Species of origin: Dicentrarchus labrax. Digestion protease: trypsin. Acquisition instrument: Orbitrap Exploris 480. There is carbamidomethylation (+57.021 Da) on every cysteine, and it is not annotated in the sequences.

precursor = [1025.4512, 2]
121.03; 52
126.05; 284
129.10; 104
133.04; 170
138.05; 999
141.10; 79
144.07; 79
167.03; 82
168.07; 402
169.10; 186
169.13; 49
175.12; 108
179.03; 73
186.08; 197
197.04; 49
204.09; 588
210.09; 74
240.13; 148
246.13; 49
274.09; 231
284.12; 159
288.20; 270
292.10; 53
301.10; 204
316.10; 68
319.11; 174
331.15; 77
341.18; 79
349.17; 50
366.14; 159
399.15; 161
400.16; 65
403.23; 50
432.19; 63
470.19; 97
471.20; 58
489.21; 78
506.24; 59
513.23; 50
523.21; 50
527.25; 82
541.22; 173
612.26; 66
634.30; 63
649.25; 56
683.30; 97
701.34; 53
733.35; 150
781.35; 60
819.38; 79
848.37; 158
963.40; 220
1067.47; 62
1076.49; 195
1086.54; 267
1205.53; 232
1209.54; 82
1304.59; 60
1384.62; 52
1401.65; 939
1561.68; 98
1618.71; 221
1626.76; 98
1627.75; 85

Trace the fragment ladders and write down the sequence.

The precursor appears at m/z 1025.4512 with charge 2+; its neutral mass is 2048.888 Da.

y ions read from the C-terminal end; the starting point is water plus a proton (19.018):
y1 175.12: +156.10 = R
y2 288.20: +113.08 = L/I
y3 403.23: +115.03 = D
y? 733.35: +330.12 = a gap (residues unknown)
y? 848.37: +115.02 = D
y? 963.40: +115.03 = D
y? 1076.49: +113.09 = L/I
y? 1205.53: +129.04 = E
y? 1304.59: +99.06 = V
y? 1401.65: +97.06 = P
y? 1561.68: +160.03 = C(+57.02)
y? 1618.71: +57.03 = G
Last y -> MH+ (whole peptide): 431.19 = a gap (residues unknown)

Beginning at a proton (1.007), read the b ions from the N-terminus:
b? 319.11: +318.10 = a gap (residues unknown)
b? 432.19: +113.08 = L/I
b? 489.21: +57.02 = G
b? 649.25: +160.04 = C(+57.02)

From these steps alone: [318.10 Da]LGCPVELDD[330.12 Da]DLR. Mass does not tell L from I, so L stands for either.

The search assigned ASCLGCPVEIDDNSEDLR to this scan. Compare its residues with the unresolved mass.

The gap of 318.10 is ASC(cam), calculated 318.100.
The gap of 330.12 is NSE, calculated 330.118.
The whole peptide comes to 2048.878 Da, against 2048.888 measured.

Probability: 99%
Explained peaks:
175.12,y1 +R
288.20,y2 +L
403.23,y3 +D
733.35,y6 +NSE
848.37,y7 +D
963.40,y8 +D
1076.49,y9 +I
1205.53,y10 +E
1304.59,y11 +V
1401.65,y12 +P
1561.68,y13 +C
781.35,y13^2
1618.71,y14 +G
319.11,b3 +ASC
432.19,b4 +L
489.21,b5 +G
649.25,b6 +C
1384.62,y12-NH3
301.10,b3-H2O
331.15,int CLG
133.04,imm(C(cam))